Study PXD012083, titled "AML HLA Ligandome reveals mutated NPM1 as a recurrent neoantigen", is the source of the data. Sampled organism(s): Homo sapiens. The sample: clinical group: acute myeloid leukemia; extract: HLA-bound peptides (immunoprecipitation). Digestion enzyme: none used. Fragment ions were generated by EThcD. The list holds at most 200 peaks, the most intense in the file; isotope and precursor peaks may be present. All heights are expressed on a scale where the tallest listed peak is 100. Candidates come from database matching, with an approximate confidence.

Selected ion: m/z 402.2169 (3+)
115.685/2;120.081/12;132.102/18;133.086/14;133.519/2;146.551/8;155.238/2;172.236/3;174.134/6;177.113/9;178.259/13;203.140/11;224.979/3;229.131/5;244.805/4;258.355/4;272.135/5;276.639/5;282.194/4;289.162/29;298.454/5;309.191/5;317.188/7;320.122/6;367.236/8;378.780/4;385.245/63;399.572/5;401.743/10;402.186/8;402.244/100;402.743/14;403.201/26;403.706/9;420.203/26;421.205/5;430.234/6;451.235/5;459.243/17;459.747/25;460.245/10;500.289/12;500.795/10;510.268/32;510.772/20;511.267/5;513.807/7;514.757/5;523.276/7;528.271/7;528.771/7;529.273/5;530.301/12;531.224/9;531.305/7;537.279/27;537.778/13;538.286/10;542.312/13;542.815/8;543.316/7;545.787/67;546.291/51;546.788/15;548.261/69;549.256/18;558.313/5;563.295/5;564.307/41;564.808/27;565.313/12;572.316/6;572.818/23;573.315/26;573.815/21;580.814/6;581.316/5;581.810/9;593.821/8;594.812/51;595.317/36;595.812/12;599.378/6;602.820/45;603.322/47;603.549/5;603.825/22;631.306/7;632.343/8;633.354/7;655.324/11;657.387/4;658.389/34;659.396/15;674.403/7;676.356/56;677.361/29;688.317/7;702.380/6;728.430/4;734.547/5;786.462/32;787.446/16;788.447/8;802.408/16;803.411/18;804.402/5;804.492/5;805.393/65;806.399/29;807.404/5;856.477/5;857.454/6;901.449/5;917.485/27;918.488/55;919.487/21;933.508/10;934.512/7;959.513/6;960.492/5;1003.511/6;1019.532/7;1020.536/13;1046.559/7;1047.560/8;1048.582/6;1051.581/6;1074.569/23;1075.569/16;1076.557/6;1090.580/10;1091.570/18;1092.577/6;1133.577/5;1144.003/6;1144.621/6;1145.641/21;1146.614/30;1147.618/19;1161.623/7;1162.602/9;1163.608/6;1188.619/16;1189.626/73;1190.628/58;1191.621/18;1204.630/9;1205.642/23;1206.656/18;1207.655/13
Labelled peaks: 132.102 is y1+, 203.140 is y2+, 272.135 is b2+, 289.162 is c2+, 420.203 is c3+, 421.205 is c3+ 13C, 451.235 is b7++, 459.243 is z8++, 459.747 is c7++, 460.245 is c7++ 13C, 510.268 is c8++, 510.772 is c8++ 13C, 528.271 is b9-H2O++, 528.771 is b9-NH3++, 529.273 is b9-NH3++ 13C, 530.301 is z5+, 531.224 is b4+, 531.305 is z5+H+, 537.279 is b9++, 537.778 is b9++ 13C, 545.787 is c9++, 546.291 is c9++ 13C, 546.788 is c9++ 13C2, 548.261 is c4+, 602.820 is precursor++, 603.322 is precursor++ 13C, 603.825 is precursor++ 13C2, 657.387 is y6-NH3+, 658.389 is z6+, 659.396 is z6+H+, 674.403 is y6+, 676.356 is c5+, 677.361 is c5+ 13C, 786.462 is z7+, 805.393 is c6+, 806.399 is c6+ 13C, 807.404 is c6+ 13C2, 901.449 is b7+, 917.485 is z8+, 918.488 is c7+, 919.487 is c7+ 13C, 933.508 is y8+, 934.512 is y8+ 13C, 1019.532 is c8+, 1090.580 is c9+, 1204.630 is precursor+
Suggested sequence: DRMQKEITAL
Confidence: confident, 99%
PTMs: none
Elemental formula: C50H89N15O17S
Mass error: +0.6 ppm
Explained intensity: 43%
Precursor neutral mass: 1203.629 Da